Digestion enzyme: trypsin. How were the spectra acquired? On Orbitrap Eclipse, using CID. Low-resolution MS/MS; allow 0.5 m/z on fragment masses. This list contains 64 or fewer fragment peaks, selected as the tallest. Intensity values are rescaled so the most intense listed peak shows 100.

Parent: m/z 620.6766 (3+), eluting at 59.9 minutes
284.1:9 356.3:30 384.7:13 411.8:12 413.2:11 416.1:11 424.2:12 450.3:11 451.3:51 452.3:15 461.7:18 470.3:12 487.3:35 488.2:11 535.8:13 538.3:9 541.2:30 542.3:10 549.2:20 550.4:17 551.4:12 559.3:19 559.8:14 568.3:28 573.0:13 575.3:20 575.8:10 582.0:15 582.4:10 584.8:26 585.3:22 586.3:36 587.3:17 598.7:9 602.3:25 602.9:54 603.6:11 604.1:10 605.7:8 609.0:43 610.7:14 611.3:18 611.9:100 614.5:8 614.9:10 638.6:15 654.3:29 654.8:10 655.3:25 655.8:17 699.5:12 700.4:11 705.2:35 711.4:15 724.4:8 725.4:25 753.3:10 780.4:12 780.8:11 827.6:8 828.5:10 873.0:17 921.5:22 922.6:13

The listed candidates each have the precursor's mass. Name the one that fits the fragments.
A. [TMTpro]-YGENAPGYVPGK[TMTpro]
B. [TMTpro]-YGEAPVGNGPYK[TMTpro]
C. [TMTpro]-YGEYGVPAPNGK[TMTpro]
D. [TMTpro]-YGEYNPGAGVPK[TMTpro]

It is B, [TMTpro]-YGEAPVGNGPYK[TMTpro]. Matched b and y ions by option: 4 for A, 11 for B, 3 for C and 3 for D.

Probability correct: 99%
Matched peaks: y_1 = 451.3, b_11^2+ = 705.2, b_3 = 654.3, y_8^2+ = 568.3, b_4 = 725.4, b_6 = 921.5, b_9^2+ = 575.3, y_1 isotope = 452.3, y_3 = 711.4, b_6 isotope = 922.6, y_6^2+ = 470.3, y_2 = 614.5